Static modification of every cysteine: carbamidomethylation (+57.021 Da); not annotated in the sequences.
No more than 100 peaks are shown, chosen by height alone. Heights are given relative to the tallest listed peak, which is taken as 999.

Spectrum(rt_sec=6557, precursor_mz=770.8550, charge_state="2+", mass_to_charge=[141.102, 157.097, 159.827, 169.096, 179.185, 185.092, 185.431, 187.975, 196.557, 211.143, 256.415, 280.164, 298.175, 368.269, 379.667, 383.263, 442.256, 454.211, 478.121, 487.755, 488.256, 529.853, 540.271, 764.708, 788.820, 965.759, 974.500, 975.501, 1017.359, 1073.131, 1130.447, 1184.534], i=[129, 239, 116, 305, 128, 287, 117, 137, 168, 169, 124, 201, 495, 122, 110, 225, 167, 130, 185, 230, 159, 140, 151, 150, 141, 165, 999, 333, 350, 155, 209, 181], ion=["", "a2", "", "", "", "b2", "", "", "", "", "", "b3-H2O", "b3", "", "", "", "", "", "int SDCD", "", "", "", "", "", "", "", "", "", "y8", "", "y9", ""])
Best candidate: SPLIIFSDCDMDK [good, 90%]
Mods: only the fixed ones; Calculated mass: 1539.6949 Da; Cleavages seen: 4 of 12; Stretches of unproven order: S1-P2, F6-K13

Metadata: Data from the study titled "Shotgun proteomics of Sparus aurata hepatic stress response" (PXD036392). The sample analysed here came from Sparus aurata. Experimental condition: material: liver; trial: net handling; time: 45 days. Proteolysis: trypsin. The experiment used Q Exactive as its mass spectrometer.